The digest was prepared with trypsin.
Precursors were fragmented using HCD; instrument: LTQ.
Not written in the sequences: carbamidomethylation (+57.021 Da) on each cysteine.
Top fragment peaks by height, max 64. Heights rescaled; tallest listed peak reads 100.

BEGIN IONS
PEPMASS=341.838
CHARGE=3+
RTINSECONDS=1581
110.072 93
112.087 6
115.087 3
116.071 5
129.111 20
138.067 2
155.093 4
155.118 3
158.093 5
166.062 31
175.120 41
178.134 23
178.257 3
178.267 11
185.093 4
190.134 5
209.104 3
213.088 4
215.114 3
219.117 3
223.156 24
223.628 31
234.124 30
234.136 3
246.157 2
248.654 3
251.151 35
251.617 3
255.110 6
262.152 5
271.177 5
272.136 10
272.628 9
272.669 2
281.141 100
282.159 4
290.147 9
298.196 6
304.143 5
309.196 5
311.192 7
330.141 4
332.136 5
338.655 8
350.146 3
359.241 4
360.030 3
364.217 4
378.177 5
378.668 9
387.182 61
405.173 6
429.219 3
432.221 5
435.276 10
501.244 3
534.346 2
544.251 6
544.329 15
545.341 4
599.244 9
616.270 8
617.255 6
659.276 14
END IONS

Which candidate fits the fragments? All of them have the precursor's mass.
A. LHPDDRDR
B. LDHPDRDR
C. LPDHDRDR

Pick A, LHPDDRDR. Matches among the b and y ions: 7 for A, 4 for B and 4 for C.

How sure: 99%
Peak assignments: y1+ +R at 175.120; y2+ +D at 290.147; y3++ +R at 223.628; y4++ +D at 281.141; y5++ +D at 338.655; y6++ +P at 387.182; y7+++ +H at 304.143; b2+ +LH at 251.151; y1-NH3+ at 158.093; y2-H2O+ at 272.136; y3-NH3+ at 429.219; y3-NH3++ at 215.114; y4-NH3+ at 544.251; y4-NH3++ at 272.628; y5-NH3+ at 659.276; y5-NH3++ at 330.141; y6-H2O++ at 378.177; y6-NH3++ at 378.668; a2+ at 223.156; internal PD-CO at 185.093; internal PD at 213.088; internal HPD at 350.146; internal PDDRD at 599.244; H immonium at 110.072; R-NH3 immonium at 112.087